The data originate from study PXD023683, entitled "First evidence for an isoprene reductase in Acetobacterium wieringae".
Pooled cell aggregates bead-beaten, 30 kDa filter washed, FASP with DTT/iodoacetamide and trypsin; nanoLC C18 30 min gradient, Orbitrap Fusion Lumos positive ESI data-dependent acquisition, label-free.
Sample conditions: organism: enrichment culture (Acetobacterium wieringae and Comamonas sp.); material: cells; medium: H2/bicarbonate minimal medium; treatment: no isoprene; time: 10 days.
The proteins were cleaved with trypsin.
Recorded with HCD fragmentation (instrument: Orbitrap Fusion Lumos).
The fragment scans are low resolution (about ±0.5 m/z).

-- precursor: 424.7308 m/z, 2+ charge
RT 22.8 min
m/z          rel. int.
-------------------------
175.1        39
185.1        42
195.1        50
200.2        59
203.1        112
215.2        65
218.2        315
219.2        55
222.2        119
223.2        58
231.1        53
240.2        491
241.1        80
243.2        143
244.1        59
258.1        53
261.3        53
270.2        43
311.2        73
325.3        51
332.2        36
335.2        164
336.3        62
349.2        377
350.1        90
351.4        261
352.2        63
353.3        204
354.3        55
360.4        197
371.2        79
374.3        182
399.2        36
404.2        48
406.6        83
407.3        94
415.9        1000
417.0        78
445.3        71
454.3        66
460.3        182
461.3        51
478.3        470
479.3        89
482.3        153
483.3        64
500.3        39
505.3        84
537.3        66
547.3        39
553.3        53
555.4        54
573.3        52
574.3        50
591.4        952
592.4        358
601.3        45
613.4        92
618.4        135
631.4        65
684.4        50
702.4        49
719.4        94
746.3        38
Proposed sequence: EKLEMAK
Match confidence: secure
Lower-ranked matches: none
Elemental formula: C36H65N9O12S
Theoretical neutral mass: 847.4473 Da
Matched intensity: 58%
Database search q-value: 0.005
Observed mass: 847.447 Da
Identified fragments: 415.9 parent-H2O++ | 591.4 y5 | 478.3 y4 | 349.2 y3 | 592.4 y5 13C | 218.2 y2 | 353.3 b3-H2O | 360.4 y6++ | 460.3 y4-H2O | 482.3 b4-H2O | 719.4 y6 | 613.4 b5-H2O | 350.1 y3 13C | 479.3 y4 13C | 371.2 b3 | 631.4 b5 | 200.2 y2-H2O | 258.1 b2 | 573.3 y5-H2O | 684.4 b6-H2O | 500.3 b4 | 332.2 y3-NH3